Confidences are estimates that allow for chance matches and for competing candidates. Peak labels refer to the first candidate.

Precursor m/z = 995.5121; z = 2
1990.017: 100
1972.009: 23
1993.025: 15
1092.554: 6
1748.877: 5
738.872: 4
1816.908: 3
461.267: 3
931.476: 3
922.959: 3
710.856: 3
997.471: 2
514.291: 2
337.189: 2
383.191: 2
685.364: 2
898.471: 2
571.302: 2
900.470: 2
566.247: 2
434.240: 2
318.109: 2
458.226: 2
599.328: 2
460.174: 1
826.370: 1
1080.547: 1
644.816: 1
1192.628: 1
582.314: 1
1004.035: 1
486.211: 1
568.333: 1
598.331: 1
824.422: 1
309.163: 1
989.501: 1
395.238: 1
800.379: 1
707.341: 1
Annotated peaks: y4 (461.267) | y5 +H (598.331) | y6 +S (685.364) | y14^2 (738.872) | b5 (514.291) | b6 +G (571.302) | b9 +PMV (898.471) | b11 +GH (1092.554) | b4-18 (383.191) | b13-17^2 (644.816) | b16-17^2 (800.379) | parent (1990.017)
Shortlist:
#1 ELTGIGPMVGHNVSHSNIK	90%
PTMs: none | Chemical formula: C85H140N26O27S | Bond coverage: 7 of 18 | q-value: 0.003 | Observed mass: 1989.010 Da | Specificity: one end was not made by the enzyme | Order not shown by the fragments: E1-I5, P7-V9, G10-H11, N12-V13, S16-K19

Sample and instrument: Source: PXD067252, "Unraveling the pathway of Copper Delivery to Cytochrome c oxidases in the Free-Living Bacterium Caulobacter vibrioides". In terms of species, the sample is from Caulobacter vibrioides NA1000. Conditions of this sample: strain: NA1000; material: whole cells. Digestion protease: trypsin. The instrument in this experiment was timsTOF Pro.